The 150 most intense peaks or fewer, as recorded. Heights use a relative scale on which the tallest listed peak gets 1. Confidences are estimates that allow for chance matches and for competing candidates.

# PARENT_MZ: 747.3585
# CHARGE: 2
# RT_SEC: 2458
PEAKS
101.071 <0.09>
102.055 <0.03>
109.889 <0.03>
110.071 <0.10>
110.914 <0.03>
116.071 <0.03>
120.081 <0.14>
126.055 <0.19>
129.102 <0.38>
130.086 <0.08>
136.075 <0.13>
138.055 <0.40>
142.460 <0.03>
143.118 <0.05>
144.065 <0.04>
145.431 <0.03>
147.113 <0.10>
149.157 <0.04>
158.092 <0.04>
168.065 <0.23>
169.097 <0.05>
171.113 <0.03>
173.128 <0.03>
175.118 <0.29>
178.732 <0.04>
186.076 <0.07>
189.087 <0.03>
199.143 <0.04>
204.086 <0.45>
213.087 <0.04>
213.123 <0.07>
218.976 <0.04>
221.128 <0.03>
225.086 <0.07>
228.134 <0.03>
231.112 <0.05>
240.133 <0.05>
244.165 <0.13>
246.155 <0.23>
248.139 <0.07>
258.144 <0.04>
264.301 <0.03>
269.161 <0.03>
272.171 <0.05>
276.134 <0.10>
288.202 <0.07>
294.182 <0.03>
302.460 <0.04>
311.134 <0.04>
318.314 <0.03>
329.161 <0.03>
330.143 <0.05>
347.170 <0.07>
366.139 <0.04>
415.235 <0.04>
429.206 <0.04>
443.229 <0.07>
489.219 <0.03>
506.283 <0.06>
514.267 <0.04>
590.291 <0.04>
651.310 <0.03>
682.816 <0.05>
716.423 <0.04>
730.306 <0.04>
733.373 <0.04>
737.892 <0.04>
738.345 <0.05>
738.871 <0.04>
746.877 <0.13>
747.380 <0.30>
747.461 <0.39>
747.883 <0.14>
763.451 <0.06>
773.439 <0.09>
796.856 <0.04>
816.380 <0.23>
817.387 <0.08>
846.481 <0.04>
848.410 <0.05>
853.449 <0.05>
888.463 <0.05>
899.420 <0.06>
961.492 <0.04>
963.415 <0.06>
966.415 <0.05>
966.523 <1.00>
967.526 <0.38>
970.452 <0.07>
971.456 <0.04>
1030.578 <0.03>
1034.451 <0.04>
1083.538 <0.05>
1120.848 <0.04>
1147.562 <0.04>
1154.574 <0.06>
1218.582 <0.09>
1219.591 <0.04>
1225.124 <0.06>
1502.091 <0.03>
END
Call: QFALAM[Oxidation]PEATGDAR - 99%
Mods: oxidation on M6
Molecular formula: C63H100N18O22S
Monoisotopic mass: 1492.6980 Da
Error: +3.0 ppm
Intensity explained: 23%
Cleavages seen: 8 of 13
Protein's organism: Homo sapiens
Observed mass: 1492.702 Da
Fragment assignments:
* 175.12 = y1
* 816.38 = y8
* 246.16 = y2
* 120.08 = imm(F)
* 276.13 = b2
* 1218.58 = y12
* 101.07 = a1
* 817.39 = y8 iso1
* 443.23 = b4-NH3
* 970.45 = y10-CH4SO
* 248.14 = a2
* 347.17 = b3
* 899.42 = y9-CH4SO
* 963.42 = y9
* 1154.57 = y12-CH4SO
* 738.35 = precursor-H2O^2+
* 330.14 = b3-NH3
* 1083.54 = y11-CH4SO
* 158.09 = y1-NH3
* 1034.45 = y10
* 590.29 = y6
* 514.27 = b5-NH3
* 971.46 = y10-CH4SO iso1
* 1219.59 = y12 iso1
* 102.06 = imm(E)
* 329.16 = b3-H2O

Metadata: Sampled organism(s): Homo sapiens. Experimental condition: material: lung tissue, laser capture microdissected; clinical group: non-fibrotic control. Digest: trypsin. Spectra were acquired by HCD fragmentation; the instrument was Q Exactive HF.